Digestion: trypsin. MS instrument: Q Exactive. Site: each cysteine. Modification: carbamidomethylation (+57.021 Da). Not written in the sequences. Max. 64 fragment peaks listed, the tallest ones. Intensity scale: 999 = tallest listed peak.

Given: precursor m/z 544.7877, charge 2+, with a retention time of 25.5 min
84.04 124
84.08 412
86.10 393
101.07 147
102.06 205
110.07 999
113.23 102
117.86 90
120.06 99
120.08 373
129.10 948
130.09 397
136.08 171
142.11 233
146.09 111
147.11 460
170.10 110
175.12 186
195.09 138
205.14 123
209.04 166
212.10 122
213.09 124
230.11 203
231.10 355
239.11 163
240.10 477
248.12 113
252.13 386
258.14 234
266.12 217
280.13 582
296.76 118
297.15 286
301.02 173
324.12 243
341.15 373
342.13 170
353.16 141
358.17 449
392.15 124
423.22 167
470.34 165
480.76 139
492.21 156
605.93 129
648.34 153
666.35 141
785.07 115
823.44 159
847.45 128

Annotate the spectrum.
  147.11 y_1 +K
  423.22 y_3 +FE
  823.44 y_7
  480.76 y_8 2+ +H
  266.12 b_3 +AGH
  353.16 b_4 +S
  666.35 b_7 +VTL
  129.10 y_1-H2O
  130.09 y_1-NH3
  258.14 y_2-H2O
  248.12 b_3-H2O
  648.34 b_7-H2O
  101.07 a_2
  84.04 imm E-H2O
  84.08 imm K-NH3
  86.10 imm L/I
  102.06 imm E
  110.07 imm H
  120.08 imm F

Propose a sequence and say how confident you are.
1. AGHSVTLFEK [99%]

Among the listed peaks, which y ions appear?
y1, y3, y7 and y8.